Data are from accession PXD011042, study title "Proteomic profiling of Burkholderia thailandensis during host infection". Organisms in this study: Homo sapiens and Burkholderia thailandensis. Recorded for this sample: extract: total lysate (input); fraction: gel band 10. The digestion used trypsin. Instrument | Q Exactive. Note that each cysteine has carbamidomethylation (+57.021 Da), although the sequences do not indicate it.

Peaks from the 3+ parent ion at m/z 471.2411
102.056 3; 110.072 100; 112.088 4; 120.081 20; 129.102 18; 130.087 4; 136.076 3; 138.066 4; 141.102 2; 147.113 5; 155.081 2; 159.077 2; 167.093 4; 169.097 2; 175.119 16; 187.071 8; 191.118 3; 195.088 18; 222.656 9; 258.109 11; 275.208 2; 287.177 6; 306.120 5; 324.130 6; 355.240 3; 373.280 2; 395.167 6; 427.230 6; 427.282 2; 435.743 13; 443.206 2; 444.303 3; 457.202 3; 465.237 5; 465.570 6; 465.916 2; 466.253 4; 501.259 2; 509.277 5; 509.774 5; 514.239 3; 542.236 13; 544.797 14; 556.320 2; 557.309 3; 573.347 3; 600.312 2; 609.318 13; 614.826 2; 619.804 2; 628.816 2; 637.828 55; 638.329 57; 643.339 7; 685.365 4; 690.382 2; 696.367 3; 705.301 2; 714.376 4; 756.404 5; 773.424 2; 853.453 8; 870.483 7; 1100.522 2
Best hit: HGEAFPAEEIRR, high, 99%
PTMs: none
Molecular formula: C61H94N20O19
Mass error: +0.7 ppm
Matched intensity: 84%
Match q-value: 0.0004
Residues whose order the peaks leave open: A7-E8, I10-R11
Peak identities:
- imm H, 110.072
- y11++ isotope, 638.329
- y11++, 637.828
- imm F, 120.081
- b2, 195.088
- y1, 175.119
- y9++, 544.797
- y7++, 435.743
- y10++, 609.318
- b5, 542.236
- internal GEA, 258.109
- y3++, 222.656
- y7-NH3, 853.453
- internal GE, 187.071
- y7, 870.483
- b4, 395.167
- precursor-NH3+++, 465.570
- y4++, 287.177
- y7-NH3++, 427.230
- b3, 324.130
- y8++ isotope, 509.774
- y8++, 509.277
- precursor-H2O+++, 465.237
- b3-H2O, 306.120
- y6-NH3, 756.404
- a2, 167.093
- imm R-NH3, 112.088
- y5-NH3, 685.365
- a5, 514.239
- y3, 444.303
- y4, 573.347
- imm E, 102.056
- internal PAEEIR, 696.367
- y10-H2O++, 600.312
- internal PA, 169.097
- y3-NH3, 427.282
- y4-NH3, 556.320
- internal PA-CO, 141.102
- y6, 773.424
- internal GE-CO, 159.077